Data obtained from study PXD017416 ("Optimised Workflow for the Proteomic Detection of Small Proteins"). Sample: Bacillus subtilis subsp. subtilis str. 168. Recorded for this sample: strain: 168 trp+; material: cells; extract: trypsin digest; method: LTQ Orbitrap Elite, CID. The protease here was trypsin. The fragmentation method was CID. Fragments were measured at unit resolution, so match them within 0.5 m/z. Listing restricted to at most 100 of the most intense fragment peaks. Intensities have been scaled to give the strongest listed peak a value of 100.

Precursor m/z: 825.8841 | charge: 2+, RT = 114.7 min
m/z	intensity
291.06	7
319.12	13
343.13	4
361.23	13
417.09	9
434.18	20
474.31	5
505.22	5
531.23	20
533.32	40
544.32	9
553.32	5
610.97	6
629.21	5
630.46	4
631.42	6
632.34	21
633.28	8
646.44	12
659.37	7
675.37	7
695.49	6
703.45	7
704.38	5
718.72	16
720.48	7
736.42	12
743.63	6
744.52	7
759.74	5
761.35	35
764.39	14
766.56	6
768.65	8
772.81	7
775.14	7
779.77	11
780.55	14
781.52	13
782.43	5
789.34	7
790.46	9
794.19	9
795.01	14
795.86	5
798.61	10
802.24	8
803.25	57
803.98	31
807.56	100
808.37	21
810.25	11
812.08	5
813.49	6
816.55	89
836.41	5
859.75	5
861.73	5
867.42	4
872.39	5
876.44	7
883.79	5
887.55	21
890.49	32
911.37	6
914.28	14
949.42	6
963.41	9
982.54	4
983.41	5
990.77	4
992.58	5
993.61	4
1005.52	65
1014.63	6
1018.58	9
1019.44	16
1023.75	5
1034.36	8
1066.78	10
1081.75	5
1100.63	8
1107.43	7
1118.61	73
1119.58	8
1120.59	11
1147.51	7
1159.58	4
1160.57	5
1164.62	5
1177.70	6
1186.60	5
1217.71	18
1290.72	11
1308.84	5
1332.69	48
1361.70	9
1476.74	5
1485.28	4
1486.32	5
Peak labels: b_2 at 319.12 | y_3-H2O at 343.13 | y_3 at 361.23 | b_3-NH3 at 417.09 | b_3 at 434.18 | y_4 at 474.31 | a_4 at 505.22 | y_5 at 531.23 | b_4 at 533.32 | y_6 at 632.34 | y_6 isotope at 633.28 | b_5 at 646.44 | b_6 or y_7 at 761.35 | precursor-H2O 2+ at 816.55 | y_8 at 890.49 | y_9 at 1005.52 | b_8 at 1019.44 | y_10-H2O at 1100.63 | y_10 at 1118.61 | y_10 isotope at 1119.58 | b_9 at 1120.59 | b_10-H2O at 1159.58 | b_10-NH3 at 1160.57 | y_11 at 1217.71 | b_11 at 1290.72 | y_12 at 1332.69 | b_12 at 1361.70 | b_13 at 1476.74
Potential peptides:
- [+57.0215]-NFDVLDEETGLADR, probability 0.70
Observed mass: 1649.754 Da